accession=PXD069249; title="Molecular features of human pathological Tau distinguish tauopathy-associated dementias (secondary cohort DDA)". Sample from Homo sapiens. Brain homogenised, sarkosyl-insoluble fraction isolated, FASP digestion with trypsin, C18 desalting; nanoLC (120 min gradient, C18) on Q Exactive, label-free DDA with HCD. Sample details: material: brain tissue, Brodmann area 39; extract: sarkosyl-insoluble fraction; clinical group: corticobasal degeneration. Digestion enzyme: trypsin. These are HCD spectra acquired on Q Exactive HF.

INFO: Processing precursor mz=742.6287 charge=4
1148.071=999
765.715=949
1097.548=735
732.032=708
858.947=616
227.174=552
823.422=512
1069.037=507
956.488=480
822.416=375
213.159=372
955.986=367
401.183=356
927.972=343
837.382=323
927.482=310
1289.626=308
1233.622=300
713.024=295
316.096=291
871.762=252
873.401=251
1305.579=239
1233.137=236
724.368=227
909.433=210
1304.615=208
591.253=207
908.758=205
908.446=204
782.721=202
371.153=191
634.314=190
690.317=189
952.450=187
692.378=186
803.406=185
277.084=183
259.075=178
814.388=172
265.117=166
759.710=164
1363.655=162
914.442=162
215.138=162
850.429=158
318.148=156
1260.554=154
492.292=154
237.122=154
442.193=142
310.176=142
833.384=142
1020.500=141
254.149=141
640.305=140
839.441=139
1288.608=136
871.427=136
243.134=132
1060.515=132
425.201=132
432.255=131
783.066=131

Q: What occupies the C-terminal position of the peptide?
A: Arginine (R).

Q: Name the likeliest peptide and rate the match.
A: ILEM(+15.99)GITGPEGHALSRPEELEAEAVFR
Confidence in the match: 0.99
Could also be: none in contention

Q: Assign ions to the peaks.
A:
mz,ion
492.292,y4
692.378,y6 +AE
1289.626,y11
823.422,y14(2+) +LSR
858.947,y15(2+) +A
927.482,y16(2+) +H
955.986,y17(2+) +G
1020.500,y18(2+) +E
1069.037,y19(2+) +P
713.024,y19(3+)
1097.548,y20(2+) +G
732.032,y20(3+)
1148.071,y21(2+) +T
765.715,y21(3+)
803.406,y22(3+) +I
1233.137,y23(2+) +G
822.416,y23(3+)
871.427,y24(3+) +M(+15.99)
914.442,y25(3+) +E
227.174,b2 +IL
783.066,b22(3+)
850.429,y15-17(2+)
1060.515,y19-17(2+)
1304.615,b13-18
215.138,int(IT)
243.134,int(LE)
259.075,int(EM(+15.99)-18)
277.084,int(EM(+15.99))
318.148,int(M(+15.99)GI)
871.762,y24(3+)+i
956.488,y17(2+)+i

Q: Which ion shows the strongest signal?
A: The peak at m/z 1148.071 comes from y21(2+), that is, the last 21 residues (TGPEGHALSRPEELEAEAVFR), charge 2+.